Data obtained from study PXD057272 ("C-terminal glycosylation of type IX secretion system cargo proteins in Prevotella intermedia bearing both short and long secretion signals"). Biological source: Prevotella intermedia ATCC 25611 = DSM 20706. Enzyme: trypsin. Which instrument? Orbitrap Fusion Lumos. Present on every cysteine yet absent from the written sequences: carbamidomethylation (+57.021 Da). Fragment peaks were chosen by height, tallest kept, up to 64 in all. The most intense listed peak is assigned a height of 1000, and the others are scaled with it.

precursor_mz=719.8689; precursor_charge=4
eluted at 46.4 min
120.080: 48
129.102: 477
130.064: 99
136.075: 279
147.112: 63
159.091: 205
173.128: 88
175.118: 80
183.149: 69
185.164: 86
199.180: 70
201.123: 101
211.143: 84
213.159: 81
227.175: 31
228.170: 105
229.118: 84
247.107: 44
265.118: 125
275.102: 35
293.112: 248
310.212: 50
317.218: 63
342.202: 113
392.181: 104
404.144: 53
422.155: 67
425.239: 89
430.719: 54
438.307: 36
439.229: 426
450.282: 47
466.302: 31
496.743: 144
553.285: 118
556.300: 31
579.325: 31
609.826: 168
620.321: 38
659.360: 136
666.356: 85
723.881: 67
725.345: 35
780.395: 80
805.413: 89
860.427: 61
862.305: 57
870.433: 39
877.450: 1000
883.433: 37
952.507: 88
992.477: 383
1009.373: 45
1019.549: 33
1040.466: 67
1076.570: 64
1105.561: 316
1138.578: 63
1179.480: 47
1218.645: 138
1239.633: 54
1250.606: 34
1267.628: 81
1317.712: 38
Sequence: VKPLVDENGWEYEVLLDPNSEFKR
How sure: confident, 98%
Alternatives: n/a
Molecular formula: C131H198N32O41; Theoretical neutral mass: 2875.4392 Da; Precursor mass error: +2.5 ppm; Cleavages seen: 16 of 23; Order taken from the database: V1-K2, P3-L4, V5-G9, F22-K23
Interpreted peaks: {"175.12": "y1", "450.28": "y3", "579.33": "y4", "666.36": "y5", "780.40": "y6", "877.45": "y7", "439.23": "y7(2+)", "992.48": "y8", "496.74": "y8(2+)", "1105.56": "y9", "553.29": "y9(2+)", "1218.65": "y10", "609.83": "y10(2+)", "1317.71": "y11", "659.36": "y11(2+)", "723.88": "y12(2+)", "805.41": "y13(2+)", "228.17": "b2", "438.31": "b4", "952.51": "b9", "1138.58": "b10", "1267.63": "b11", "860.43": "y7-NH3", "430.72": "y7-NH3(2+)", "211.14": "b2-NH3", "1250.61": "b11-NH3", "1239.63": "a11", "185.16": "internal LV-CO", "199.18": "internal LL-CO", "201.12": "internal EV-CO", "213.16": "internal LV", "227.18": "internal LL", "229.12": "internal EV", "265.12": "internal EY-CO", "275.10": "internal EY-H2O", "293.11": "internal EY", "310.21": "internal PLV", "342.20": "internal EVL", "392.18": "internal YEV", "404.14": "internal EYE-H2O", "422.16": "internal EYE", "425.24": "internal PLVD", "120.08": "imm(F)", "136.08": "imm(Y)", "159.09": "imm(W)"}